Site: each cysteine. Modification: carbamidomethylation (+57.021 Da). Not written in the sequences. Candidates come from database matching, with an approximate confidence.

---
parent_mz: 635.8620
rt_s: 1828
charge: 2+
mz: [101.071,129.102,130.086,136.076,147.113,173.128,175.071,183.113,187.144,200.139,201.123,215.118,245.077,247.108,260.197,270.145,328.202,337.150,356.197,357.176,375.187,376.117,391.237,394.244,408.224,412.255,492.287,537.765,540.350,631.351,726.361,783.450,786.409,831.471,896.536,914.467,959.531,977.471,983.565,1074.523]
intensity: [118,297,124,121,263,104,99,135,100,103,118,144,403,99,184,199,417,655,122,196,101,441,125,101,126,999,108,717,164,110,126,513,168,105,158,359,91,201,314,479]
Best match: SSISLGWKPPAK (99%)
Mods: none | Formula: C59H95N15O16 | Calculated mass: 1269.7081 Da | Mass error: +1.0 ppm | Share of listed intensity explained: 41% | Backbone bonds with an ion: 7 of 11 | Taxon: Homo sapiens | Precursor neutral mass: 1269.709 Da | Stretches of unproven order: G6-W7, P9-A11
Matched peaks: y4 = 412.255; y7 = 783.450; y9 = 983.565; y1-H2O = 129.102; y1 = 147.113; b3-H2O = 270.145; b4-H2O = 357.176; y5 = 540.350; y8 = 896.536; y1-NH3 = 130.086; y2-NH3 = 201.123; y9^2 = 492.287; y2-H2O = 200.139; b4 = 375.187; y4-H2O = 394.244; b2 = 175.071

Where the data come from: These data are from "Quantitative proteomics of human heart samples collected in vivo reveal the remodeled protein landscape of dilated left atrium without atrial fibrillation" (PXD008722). The sample was obtained from Homo sapiens. Enzyme used for proteolysis: trypsin. MS/MS on Q Exactive, fragmentation by HCD.